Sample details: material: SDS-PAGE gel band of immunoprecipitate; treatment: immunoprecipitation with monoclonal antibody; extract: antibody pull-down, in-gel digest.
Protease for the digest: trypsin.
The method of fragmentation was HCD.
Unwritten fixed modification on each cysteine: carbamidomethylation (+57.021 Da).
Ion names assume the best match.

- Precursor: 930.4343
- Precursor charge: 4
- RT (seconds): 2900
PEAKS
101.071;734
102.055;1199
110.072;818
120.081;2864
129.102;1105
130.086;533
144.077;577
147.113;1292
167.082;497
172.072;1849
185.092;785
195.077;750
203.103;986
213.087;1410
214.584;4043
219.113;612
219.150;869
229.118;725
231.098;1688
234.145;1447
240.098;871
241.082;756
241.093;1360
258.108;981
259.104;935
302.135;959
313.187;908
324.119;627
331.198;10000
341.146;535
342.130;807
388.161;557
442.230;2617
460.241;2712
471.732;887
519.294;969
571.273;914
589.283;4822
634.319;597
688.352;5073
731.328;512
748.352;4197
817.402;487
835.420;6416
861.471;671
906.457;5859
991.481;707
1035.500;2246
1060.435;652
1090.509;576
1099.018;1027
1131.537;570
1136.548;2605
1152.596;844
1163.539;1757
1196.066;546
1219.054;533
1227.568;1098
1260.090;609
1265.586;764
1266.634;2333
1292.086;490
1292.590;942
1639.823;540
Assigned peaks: [(147.11, "y1"), (234.15, "y2"), (331.20, "y3"), (460.24, "y4"), (589.28, "y5"), (688.35, "y6"), (835.42, "y7"), (906.46, "y8"), (1035.50, "y9"), (1136.55, "y10"), (1265.59, "y11"), (172.07, "b2"), (259.10, "b3"), (748.35, "b6"), (471.73, "b8(2+)"), (1152.60, "b10"), (1266.63, "b11"), (1099.02, "b19(2+)"), (1163.54, "b20(2+)"), (1227.57, "b21(2+)"), (1292.09, "b22(2+)"), (129.10, "y1-H2O"), (130.09, "y1-NH3"), (313.19, "y3-H2O"), (442.23, "y4-H2O"), (571.27, "y5-H2O"), (817.40, "y7-H2O"), (241.09, "b3-H2O"), (388.16, "b4-H2O"), (731.33, "b6-NH3"), (1090.51, "b19-NH3(2+)"), (1219.05, "b21-NH3(2+)"), (144.08, "a2"), (167.08, "internal-PS-H2O"), (185.09, "internal-PS"), (203.10, "internal-ET-CO"), (213.09, "internal-ET-H2O"), (219.11, "internal-AF"), (229.12, "internal-VE"), (231.10, "internal-ET"), (240.10, "internal-EQ-H2O"), (258.11, "internal-EQ"), (302.14, "internal-TEA"), (519.29, "internal-PPPLN"), (101.07, "imm Q"), (102.06, "imm E"), (110.07, "imm H"), (120.08, "imm F"), (1292.59, "b22(2+) M+1")]
Peptide call: NGSFWRPPPLNPYLHGM(+15.99)SEEQETEAFVEEPSK
Posterior probability: 0.99
Modified residues: oxidation on M17; Intensity explained: 87%; Source protein: U2 snRNP-associated SURP motif-containing protein (U2SURP, O15042); Taxon: Homo sapiens